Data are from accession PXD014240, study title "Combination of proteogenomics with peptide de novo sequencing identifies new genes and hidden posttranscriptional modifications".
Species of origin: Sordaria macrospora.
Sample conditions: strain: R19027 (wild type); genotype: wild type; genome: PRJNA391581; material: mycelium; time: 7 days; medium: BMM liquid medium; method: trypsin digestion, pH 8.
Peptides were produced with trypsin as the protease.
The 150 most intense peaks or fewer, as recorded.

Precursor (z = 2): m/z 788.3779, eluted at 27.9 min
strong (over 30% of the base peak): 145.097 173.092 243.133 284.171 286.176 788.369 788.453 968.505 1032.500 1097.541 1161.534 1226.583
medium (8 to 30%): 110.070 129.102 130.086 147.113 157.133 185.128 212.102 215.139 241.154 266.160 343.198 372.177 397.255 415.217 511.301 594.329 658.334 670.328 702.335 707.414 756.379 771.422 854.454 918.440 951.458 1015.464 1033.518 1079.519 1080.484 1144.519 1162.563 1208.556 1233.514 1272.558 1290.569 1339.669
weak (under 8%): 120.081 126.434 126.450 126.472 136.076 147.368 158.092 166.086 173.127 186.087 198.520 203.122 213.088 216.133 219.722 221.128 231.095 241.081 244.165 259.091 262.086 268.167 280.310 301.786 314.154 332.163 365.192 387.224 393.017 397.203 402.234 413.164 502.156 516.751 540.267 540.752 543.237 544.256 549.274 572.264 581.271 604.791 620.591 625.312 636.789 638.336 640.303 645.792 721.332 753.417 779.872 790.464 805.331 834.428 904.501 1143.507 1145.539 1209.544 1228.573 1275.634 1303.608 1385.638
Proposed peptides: {"TALEENM(+15.99)LM(+15.99)NLHK": 0.99}
Modifications: oxidation on M7 and oxidation on M9
Theoretical neutral mass: 1574.7433 Da
Share of listed intensity explained: 64%
Bond coverage: 10 of 12
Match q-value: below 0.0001
Observed mass: 1574.741 Da
Order taken from the database: T1-A2, N6-M7
Explained peaks: 110.070 is H immonium, 129.102 is y1-H2O, 130.086 is y1-NH3, 145.097 is a2, 147.113 is y1, 157.133 is internal AL-CO, 173.092 is b2, 185.128 is internal AL, 215.139 is internal LE-CO, 241.081 is internal EE-H2O, 243.133 is internal LE, 259.091 is internal EE, 262.086 is internal NM(+15.99), 266.160 is y2-H2O, 268.167 is b3-H2O, 284.171 is y2, 286.176 is b3, 365.192 is internal NLH, 372.177 is internal LEE, 387.224 is a4, 397.203 is b4-H2O, 397.255 is y3, 415.217 is b4, 511.301 is y4, 516.751 is y8^2, 544.256 is b5, 549.274 is y9-CH4SO^2, 572.264 is y9-H2O^2, 581.271 is y9^2, 636.789 is y10-H2O^2, 640.303 is b6-H2O, 645.792 is y10^2, 658.334 is y5, 702.335 is y11^2, 756.379 is precursor-CH4SO^2, 771.422 is y6, 779.872 is precursor-NH3^2, 805.331 is b7, 854.454 is y7-CH4SO, 1015.464 is y8-NH3, 1032.500 is y8, 1097.541 is y9-CH4SO, 1144.519 is y9-NH3, 1161.534 is y9, 1226.583 is y10-CH4SO, 1272.558 is y10-H2O, 1290.569 is y10, 1339.669 is y11-CH4SO, 1385.638 is y11-H2O